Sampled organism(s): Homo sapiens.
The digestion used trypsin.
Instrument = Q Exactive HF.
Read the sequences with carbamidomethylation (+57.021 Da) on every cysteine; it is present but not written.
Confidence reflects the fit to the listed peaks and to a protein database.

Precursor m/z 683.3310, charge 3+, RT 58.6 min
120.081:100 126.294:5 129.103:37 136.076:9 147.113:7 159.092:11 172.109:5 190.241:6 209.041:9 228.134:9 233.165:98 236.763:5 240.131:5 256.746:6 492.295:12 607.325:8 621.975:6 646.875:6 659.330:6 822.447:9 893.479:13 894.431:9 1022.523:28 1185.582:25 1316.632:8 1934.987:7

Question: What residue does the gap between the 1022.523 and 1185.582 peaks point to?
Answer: Spacing 163.059 -> tyrosine (Y), residue mass 163.063.

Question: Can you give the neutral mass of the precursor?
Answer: 2046.971 Da, obtained as 3 × (m/z − 1.00728).

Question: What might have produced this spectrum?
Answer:
1. FIEDLNMYEASKDGLFR (confident)

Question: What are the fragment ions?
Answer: 492.295 is y4, 607.325 is y5, 822.447 is y7, 893.479 is y8, 1022.523 is y9, 1185.582 is y10, 1316.632 is y11, 894.431 is y15²⁺, 233.165 is a2, 228.134 is int LN, 120.081 is immonium F, 136.076 is immonium Y

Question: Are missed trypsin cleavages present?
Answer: Cleavage was missed after K12, for a total of 1.

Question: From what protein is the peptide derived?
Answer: LIM domain-containing protein 1 (LIMD1, Q9UGP4), residues 14 to 30.

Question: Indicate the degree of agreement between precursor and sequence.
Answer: We calculate m/z 683.3313, so the error is -0.4 ppm.